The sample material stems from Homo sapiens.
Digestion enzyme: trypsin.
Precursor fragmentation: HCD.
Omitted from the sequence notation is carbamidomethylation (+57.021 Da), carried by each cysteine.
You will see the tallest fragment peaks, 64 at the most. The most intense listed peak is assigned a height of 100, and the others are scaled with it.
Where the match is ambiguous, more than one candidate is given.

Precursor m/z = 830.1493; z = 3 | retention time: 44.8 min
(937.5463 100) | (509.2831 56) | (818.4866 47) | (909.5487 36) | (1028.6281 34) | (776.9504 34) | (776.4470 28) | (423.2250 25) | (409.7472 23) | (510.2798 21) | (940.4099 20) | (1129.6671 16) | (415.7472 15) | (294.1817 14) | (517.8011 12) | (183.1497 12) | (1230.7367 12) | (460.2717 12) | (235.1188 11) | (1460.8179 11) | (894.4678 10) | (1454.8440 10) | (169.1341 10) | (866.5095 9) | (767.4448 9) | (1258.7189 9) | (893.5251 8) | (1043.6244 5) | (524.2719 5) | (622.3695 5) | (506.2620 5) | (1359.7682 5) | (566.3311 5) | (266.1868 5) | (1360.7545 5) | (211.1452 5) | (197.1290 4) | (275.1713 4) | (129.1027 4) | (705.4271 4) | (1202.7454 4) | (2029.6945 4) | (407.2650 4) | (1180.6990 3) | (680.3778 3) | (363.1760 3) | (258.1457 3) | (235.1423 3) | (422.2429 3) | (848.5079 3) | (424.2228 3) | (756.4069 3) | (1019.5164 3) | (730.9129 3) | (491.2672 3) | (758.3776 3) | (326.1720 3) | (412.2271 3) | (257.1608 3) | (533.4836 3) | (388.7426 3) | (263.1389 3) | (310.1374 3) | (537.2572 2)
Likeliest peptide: RPIPISTTAPPVQ[Deamidated]TPLPVIPHQK
Match probability: 99%
Modified residues: deamidation on Q13; Chemical formula: C115H190N30O31; Calculated monoisotopic mass: 2487.4213 Da; Mass error: +1.9 ppm; Taxon: Homo sapiens; Order not fixed by the main ion series: R1-T8, P15-L16, P17-V18, Q22-K23
Marked peaks: y2+ (275.1713), y3+ (412.2271), y4+ (509.2831), y5+ (622.3695), y7+ (818.4866), y7++ (409.7472), y9+ (1028.6281), y10+ (1129.6671), y11+ (1258.7189), y13+ (1454.8440), y14++ (776.4470), b8+ (866.5095), b9+ (937.5463), b10++ (517.8011), b11++ (566.3311), b12+ (1230.7367), b13+ (1359.7682), b13++ (680.3778), b14+ (1460.8179), b14++ (730.9129), y1-H2O+ (129.1027), y2-H2O+ (257.1608), y2-NH3+ (258.1457), y14-H2O++ (767.4448), b8-H2O+ (848.5079), b9-H2O++ (460.2717), a9+ (909.5487), int(PV-CO) (169.1341), int(PI-CO) (183.1497), int(PV) (197.1290), int(PI) (211.1452), int(PH) (235.1188), int(PPV) (294.1817), int(PVQ[Deamidated]) (326.1720), int(PHQ) (363.1760), int(PLPV) (407.2650), int(PPVQ[Deamidated]) (423.2250), int(PPVQ[Deamidated]T) (524.2719), y14++ M+1 (776.9504)